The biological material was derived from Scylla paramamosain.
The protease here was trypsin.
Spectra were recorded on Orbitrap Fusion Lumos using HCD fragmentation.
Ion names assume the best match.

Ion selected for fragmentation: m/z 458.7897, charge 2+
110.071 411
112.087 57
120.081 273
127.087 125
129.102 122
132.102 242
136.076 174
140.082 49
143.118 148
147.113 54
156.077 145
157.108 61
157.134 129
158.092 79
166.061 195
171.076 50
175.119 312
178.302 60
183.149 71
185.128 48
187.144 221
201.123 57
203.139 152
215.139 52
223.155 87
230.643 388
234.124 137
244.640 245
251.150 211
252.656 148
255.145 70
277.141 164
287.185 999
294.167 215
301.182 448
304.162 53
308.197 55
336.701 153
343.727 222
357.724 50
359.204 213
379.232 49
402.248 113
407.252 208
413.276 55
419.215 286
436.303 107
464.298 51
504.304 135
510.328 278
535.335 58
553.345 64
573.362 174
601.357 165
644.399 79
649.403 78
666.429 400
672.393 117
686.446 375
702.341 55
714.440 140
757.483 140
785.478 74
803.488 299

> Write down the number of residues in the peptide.
It has 8 residues.

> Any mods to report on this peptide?
No, none to report.

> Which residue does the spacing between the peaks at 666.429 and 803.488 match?
The residue mass of histidine (H) is 137.059, which matches the gap of 137.059.

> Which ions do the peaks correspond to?
110.071: Imm-H
112.087: Imm-R-NH3
132.102: y1
185.128: y2-H2O
203.139: y2
223.155: a2
251.150: b2
252.656: b4²⁺
301.182: b5²⁺
308.197: PPI internal
357.724: b6²⁺
379.232: PPIA internal
402.248: y7²⁺
407.252: b3
413.276: y4
464.298: RPPI internal
504.304: b4
510.328: y5
573.362: a5
601.357: b5
649.403: y6-NH3
666.429: y6
686.446: a6
714.440: b6
757.483: a7
785.478: b7
803.488: y7

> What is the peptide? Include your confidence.
IHRPPIAL
Probability: 0.99

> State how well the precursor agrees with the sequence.
m/z (calc) = 458.7900; error = -0.6 ppm.

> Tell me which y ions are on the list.
y1, y2, y4, y5, y6 and y7.

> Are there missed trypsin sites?
The peptide contains none.